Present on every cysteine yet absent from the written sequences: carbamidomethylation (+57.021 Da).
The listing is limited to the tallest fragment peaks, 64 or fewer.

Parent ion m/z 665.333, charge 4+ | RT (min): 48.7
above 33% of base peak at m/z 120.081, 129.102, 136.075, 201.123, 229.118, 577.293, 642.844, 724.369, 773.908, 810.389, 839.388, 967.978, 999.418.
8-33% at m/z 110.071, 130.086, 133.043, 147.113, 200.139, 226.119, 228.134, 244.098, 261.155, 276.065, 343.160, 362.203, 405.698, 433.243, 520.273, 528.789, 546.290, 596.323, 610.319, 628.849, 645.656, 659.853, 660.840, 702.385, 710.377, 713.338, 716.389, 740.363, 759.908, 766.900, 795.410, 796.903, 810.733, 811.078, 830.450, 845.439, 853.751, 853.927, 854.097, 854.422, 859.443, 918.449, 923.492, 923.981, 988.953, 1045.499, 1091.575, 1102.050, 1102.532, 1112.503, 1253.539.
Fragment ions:
147.113	y1+ +K
261.155	y2+ +N
362.203	y3+ +T
433.243	y4+ +A
520.273	y5+ +S
577.293	y6+ +G
839.388	y8+ +DF
999.418	y9+ +C
1112.503	y10+ +L
988.953	y17++
1045.499	y18++ +L
810.733	y21+++ +NIL
853.751	y22+++ +E
229.118	b2+ +VE
343.160	b3+ +N
642.844	b11++
773.908	b13++ +YV
830.450	b14++ +L
967.978	b16++ +CD
645.656	b16+++
129.102	y1-H2O+
130.086	y1-NH3+
201.123	a2+
200.139	int(NI-CO)
228.134	int(NI)
276.065	int(CD)
110.071	H immonium
120.081	F immonium
133.043	C(cam) immonium
136.075	Y immonium
Sequences that fit:
* VENILLHDRGHYVLCDFGSATNK (almost certain)
Calculated mass: 2657.3020 Da | Intensity explained: 61% | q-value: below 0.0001

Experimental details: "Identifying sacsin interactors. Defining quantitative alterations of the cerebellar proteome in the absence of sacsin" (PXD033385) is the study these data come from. Organisms in this study: Homo sapiens and Mus musculus. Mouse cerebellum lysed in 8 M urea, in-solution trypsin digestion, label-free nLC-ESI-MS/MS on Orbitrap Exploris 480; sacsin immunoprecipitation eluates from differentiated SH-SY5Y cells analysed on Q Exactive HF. Recorded for this sample: strain: C57BL/6; material: cerebellum; genotype: wild type; extract: whole tissue lysate (8 M urea); method: Orbitrap Exploris 480. The digesting enzyme was trypsin. The experiment used HCD for fragmentation.